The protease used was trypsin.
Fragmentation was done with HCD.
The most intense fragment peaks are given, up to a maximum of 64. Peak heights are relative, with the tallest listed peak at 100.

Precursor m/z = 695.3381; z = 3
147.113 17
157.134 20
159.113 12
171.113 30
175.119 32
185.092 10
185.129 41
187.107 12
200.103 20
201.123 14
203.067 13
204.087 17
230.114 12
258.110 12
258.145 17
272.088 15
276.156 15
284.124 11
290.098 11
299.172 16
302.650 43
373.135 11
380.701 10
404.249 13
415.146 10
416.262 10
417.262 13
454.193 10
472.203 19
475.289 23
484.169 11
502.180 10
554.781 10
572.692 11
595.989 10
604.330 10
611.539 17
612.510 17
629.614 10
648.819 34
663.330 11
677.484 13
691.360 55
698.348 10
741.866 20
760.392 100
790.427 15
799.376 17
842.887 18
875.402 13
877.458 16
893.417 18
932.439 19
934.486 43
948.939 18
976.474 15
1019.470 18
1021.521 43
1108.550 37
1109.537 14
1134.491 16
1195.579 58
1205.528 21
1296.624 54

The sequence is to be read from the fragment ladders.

The precursor, m/z 695.3381 with charge state 3+, has neutral mass 2082.992 Da.

Reading the y ions from the C-terminus, with water plus a proton (19.018) as the start:
y1 147.113: +128.095 = K
y2 276.156: +129.043 = E
y3 404.249: +128.093 = K
y4 475.289: +71.040 = A
y5 604.330: +129.041 = E
y6 691.360: +87.030 = S
y7 790.427: +99.067 = V
y8 877.458: +87.031 = S
y9 934.486: +57.028 = G
y10 1021.521: +87.035 = S
y11 1108.550: +87.029 = S
y12 1195.579: +87.029 = S
y13 1296.624: +101.045 = T
Subtract the last y ion from the whole peptide (MH+): 787.38 = a gap, not read here

b fragments, read from the N-terminus, starting with one proton (1.007):
b2 171.113: +170.106 = tentatively A + V, or G + L/I, order unknown
b3 299.172: +128.059 = Q
b? 976.474: +677.302 = a gap, not read here

Between the cleavages of b 299.172 and y 1296.624, by the precursor mass: 489.21 = a gap, not read here

Reading, N- to C-terminus: [170.106 Da]Q[489.21 Da]TSSSGSVSEAKEK (unresolved stretches are given as masses).

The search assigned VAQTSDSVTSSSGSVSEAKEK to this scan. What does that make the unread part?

Gap 170.106 -> VA (170.106)
Gap 489.21 -> TSDSV (489.207)
Whole peptide: calculated 2082.992 Da, measured 2082.992.

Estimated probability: 0.99
Ion assignments: y12 (1195.579), y6 (691.360), y13 (1296.624), y10 (1021.521), y9 (934.486), y11 (1108.550), y13 2+ (648.819), b2 (171.113), y4 (475.289), y15 2+ (741.866), internal AQ (200.103), y18 2+ (893.417), y17 2+ (842.887), y19-NH3 2+ (948.939), y2-H2O (258.145), y1 (147.113), y16 2+ (799.376), y8 (877.458), b3 (299.172), y2 (276.156), y7 (790.427), internal SDS-H2O (272.088), b10 (976.474), internal VT (201.123), y3 (404.249), internal SD (203.067), internal SV (187.107), internal SV-CO (159.113), internal QT (230.114), internal SDS (290.098), y5 (604.330), y14 2+ (698.348), y11 2+ (554.781)